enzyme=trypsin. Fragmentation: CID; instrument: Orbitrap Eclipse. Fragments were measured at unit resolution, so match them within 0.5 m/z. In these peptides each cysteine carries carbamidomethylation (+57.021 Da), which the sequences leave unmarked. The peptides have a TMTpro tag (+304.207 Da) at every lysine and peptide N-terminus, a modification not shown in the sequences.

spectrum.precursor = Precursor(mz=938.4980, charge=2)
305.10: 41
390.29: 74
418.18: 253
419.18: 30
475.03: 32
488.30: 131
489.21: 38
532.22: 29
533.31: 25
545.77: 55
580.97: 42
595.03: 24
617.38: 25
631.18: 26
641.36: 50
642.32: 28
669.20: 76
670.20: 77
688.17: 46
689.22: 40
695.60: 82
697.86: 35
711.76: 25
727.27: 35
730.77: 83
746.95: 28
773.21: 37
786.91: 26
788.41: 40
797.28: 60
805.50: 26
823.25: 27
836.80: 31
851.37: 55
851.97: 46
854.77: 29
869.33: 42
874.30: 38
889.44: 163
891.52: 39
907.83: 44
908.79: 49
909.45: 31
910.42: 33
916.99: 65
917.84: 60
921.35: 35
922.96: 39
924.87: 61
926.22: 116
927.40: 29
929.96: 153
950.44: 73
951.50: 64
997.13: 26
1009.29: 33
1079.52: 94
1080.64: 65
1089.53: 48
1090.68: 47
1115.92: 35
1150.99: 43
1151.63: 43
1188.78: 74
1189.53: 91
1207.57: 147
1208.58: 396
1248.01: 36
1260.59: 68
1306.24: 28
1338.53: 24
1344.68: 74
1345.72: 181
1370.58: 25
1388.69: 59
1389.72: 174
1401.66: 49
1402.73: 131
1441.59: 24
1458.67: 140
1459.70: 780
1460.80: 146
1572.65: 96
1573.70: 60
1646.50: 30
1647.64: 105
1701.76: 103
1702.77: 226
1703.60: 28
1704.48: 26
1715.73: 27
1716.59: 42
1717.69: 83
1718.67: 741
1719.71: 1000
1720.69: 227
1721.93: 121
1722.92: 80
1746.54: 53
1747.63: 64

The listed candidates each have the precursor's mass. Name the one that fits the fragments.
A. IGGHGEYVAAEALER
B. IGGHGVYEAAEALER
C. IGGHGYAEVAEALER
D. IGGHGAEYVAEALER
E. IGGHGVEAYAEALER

The answer is D. Series b and y, matched ions: 21 for A, 21 for B, 24 for C, 27 for D and 22 for E.

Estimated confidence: confident, 99%
Ion assignments: a1 (390.29), b1 (418.18), b1 isotope (419.18), y4 (488.30), y4 isotope (489.21), b3 (532.22), y5 (617.38), a4 (641.36), b4 (669.20), y6 (688.17), b6 (797.28), b7 (926.22), b7 isotope (927.40), y8 (950.44), y9 (1079.52), y9 isotope (1080.64), b8 (1089.53), b9 (1188.78), y11-H2O (1189.53), y11 (1207.57), y12 (1344.68), b11-H2O (1370.58), b11 (1388.69), y13 (1401.66), y14 (1458.67), b12 (1459.70), b12 isotope (1460.80), b13 (1572.65), b13 isotope (1573.70), b14 (1701.76)